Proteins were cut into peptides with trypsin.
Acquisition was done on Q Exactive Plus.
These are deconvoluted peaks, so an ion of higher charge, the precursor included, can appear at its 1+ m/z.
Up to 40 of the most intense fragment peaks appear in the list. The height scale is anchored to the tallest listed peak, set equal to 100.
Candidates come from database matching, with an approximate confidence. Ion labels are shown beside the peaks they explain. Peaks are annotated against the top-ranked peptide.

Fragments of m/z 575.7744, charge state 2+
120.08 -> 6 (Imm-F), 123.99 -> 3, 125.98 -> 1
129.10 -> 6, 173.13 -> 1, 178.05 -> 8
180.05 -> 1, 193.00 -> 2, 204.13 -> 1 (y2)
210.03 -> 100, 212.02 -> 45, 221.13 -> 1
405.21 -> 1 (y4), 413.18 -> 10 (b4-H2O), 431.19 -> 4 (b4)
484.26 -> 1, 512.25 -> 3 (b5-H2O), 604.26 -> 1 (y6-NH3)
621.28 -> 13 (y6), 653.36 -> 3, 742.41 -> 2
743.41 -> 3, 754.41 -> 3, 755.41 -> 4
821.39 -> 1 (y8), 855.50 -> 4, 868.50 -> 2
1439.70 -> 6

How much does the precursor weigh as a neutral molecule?
1149.534 Da. Working: subtract the proton mass 1.00728 from the m/z, then multiply by 2.

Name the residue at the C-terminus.
The residue is glycine (G).

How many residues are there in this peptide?
A total of 11 residues.

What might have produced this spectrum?
[Gln->pyro-Glu]-QAFTVSESNKG, very high

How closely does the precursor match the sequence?
The expected m/z is 575.7724, making the error +3.5 ppm.

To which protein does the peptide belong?
Tol-Pal system protein TolQ (tolQ, P0ABV0), residues 220 to 230.

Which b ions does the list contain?
b4.